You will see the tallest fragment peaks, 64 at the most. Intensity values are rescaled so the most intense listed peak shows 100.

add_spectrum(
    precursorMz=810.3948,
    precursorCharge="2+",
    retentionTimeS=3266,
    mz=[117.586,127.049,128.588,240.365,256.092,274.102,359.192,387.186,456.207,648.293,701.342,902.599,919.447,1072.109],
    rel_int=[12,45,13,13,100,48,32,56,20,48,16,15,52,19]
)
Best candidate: [+43.0058]-TEISQVGTISANNDK
ID confidence: possible, 40%
Other candidates: something else - possible, 60%
Neutral mass: 1618.775 Da
Ions assigned: 256.092 is b2-H2O+, 274.102 is b2+, 359.192 is a3+, 387.186 is b3+, 456.207 is b4-H2O+, 648.293 is y6+, 701.342 is b6+, 919.447 is y9+

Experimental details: The material is from Nitrospira moscoviensis. Proteolytic enzyme: trypsin. Instrument | Q Exactive.